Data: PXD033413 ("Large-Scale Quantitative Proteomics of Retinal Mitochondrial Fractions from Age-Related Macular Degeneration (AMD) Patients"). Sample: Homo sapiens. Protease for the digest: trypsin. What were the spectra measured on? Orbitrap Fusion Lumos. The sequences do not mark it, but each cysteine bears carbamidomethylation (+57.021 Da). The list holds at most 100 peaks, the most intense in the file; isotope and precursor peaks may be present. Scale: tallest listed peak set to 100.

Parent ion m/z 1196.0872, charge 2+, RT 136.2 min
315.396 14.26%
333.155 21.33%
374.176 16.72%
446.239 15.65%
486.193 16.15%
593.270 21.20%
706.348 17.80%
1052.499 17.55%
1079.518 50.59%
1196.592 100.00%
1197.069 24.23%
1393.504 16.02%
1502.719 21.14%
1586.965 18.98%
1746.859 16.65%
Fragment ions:
- 1079.518: y9
- 333.155: b3
- 593.270: y5
- 1502.719: y12
- 706.348: y6
- 1052.499: b9
- 446.239: b4
First choice: ANFIEADKYFLPFELACQSK (good)
PTMs: only the fixed ones
Elemental formula: C111H163N25O32S
Theoretical neutral mass: 2390.1617 Da
Error: -0.8 ppm
Share of listed intensity explained: 43%
Precursor neutral mass: 2390.160 Da
Residues the ladder does not order: A1-F3, E5-K8, F10-L11, P12-E14, A16-K20